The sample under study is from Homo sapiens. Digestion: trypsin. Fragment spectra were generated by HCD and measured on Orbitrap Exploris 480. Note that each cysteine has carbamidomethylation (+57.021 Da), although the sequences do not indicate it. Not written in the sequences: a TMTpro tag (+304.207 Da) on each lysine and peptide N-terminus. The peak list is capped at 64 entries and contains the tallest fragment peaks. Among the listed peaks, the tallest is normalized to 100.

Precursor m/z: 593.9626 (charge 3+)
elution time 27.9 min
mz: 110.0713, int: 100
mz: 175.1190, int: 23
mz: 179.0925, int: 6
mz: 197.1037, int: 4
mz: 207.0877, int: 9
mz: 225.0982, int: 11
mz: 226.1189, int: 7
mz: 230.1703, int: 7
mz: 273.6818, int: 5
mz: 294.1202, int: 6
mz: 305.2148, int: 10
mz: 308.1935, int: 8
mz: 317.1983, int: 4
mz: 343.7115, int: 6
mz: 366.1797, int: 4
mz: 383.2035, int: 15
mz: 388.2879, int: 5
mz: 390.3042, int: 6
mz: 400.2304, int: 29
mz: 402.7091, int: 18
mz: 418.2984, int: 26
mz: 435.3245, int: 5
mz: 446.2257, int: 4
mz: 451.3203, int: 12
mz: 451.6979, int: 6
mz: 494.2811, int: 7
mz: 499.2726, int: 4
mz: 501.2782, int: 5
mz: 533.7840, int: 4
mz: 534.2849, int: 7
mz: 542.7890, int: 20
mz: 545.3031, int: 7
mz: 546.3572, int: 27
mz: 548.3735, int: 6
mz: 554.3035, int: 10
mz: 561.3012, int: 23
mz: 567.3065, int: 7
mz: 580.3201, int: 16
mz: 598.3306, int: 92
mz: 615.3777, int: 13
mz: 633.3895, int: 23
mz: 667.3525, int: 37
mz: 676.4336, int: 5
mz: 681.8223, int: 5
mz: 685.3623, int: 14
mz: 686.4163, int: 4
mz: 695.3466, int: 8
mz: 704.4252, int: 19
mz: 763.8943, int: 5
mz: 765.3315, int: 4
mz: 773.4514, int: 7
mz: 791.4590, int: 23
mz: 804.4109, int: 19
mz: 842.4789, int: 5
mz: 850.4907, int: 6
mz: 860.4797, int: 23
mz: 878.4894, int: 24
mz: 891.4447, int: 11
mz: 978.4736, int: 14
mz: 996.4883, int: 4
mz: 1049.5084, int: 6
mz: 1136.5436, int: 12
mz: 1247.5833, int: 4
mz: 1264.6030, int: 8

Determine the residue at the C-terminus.
Arginine, symbol R.

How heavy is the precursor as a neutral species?
1778.866 Da = 3 × (m/z − 1.00728).

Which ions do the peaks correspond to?
175.1190,y1
400.2304,y3
501.2782,y4
598.3306,y5
765.3315,y6
451.6979,y7²⁺
418.2984,b1
546.3572,b2
633.3895,b3
704.4252,b4
791.4590,b5
878.4894,b6
383.2035,y3-NH3
580.3201,y5-H2O
667.3525,y6-H3PO4
804.4109,y7-H3PO4
402.7091,y7-H3PO4²⁺
891.4447,y8-H3PO4
446.2257,y8-H3PO4²⁺
978.4736,y9-H3PO4
1049.5084,y10-H3PO4
1136.5436,y11-H3PO4
1264.6030,y12-H3PO4
615.3777,b3-H2O
686.4163,b4-H2O
773.4514,b5-H2O
860.4797,b6-H2O
499.2726,b7-H2O²⁺
542.7890,b8-H3PO4²⁺
681.8223,b10-H2O²⁺
390.3042,a1
676.4336,a4
850.4907,a6
561.3012,parent-H3PO4³⁺
197.1037,int. SH-CO
207.0877,int. SH-H2O
225.0982,int. SH
226.1189,int. PQ
110.0713,H immonium
305.2148,whole tag

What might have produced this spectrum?
#1 LQSASSHS[Phospho]PTPQR [0.99]

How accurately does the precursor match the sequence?
A theoretical m/z of 593.9618 puts the error at +1.3 ppm.

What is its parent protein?
Dynamin-2 (DNM2, P50570), residues 757 to 769.